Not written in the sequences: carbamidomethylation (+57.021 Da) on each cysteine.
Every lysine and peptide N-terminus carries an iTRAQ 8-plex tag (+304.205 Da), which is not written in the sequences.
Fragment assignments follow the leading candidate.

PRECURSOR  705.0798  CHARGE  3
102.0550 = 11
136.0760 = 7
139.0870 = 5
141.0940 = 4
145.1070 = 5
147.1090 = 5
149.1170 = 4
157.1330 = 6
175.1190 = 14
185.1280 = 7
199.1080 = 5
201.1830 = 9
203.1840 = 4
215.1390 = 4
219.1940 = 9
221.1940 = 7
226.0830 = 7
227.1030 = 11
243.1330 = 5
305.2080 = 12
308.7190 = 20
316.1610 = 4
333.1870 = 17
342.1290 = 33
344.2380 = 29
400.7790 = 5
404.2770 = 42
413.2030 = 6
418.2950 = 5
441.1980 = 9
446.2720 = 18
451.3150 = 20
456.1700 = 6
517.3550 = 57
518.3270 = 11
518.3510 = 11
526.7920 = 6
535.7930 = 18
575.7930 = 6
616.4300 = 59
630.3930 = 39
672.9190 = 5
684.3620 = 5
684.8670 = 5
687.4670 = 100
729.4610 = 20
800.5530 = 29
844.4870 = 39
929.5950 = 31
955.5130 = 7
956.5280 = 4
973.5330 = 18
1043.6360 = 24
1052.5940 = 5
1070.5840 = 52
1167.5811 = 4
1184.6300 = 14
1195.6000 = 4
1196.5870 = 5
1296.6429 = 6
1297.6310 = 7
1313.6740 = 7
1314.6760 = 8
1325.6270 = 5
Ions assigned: y1 +R (175.1190) | y3 +SA (333.1870) | y4 +I (446.2720) | y6 +IA (630.3930) | y7 +V (729.4610) | y8 +D (844.4870) | y9 +E (973.5330) | y10 +P (1070.5840) | y10(2+) (535.7930) | y11 +N (1184.6300) | y12 +E (1313.6740) | b1 +V (404.2770) | b3 +IV (616.4300) | b4 +A (687.4670) | b5 +I (800.5530) | b6 +E (929.5950) | b7 +N (1043.6360) | y3-NH3 (316.1610) | y9-H2O (955.5130) | y10-H2O(2+) (526.7920) | y12-NH3 (1296.6429) | internal-AI-CO (157.1330) | internal-AI (185.1280) | internal-PE-CO (199.1080) | internal-IE-CO (215.1390) | internal-PE (227.1030) | internal-IE (243.1330) | internal-PED (342.1290) | internal-PEDV (441.1980) | internal-NPED (456.1700) | immonium E (102.0550) | y12 iso1 (1314.6760)
Leading candidate: VIVAIENPEDVIAISAR (firm)
Modifications: only the fixed ones | Chemical formula: C87[13C]7H161N24[15N]O29 | Monoisotopic mass: 2112.2097 Da | Error: +3.7 ppm | Bonds covered: 13 of 16 | From protein: 40S ribosomal protein SA (PTTT1_LOCUS25062, A0A8J9T479) | Location: 67-83 | Species: Phaeodactylum tricornutum | Residues the ladder does not order: I2-V3, I12-A13, S15-A16

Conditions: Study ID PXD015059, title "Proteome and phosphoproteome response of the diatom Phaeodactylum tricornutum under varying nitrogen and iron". Organism(s): Phaeodactylum tricornutum. Recorded for this sample: material: cells. The proteins underwent trypsin digestion. Run on LTQ Orbitrap Velos.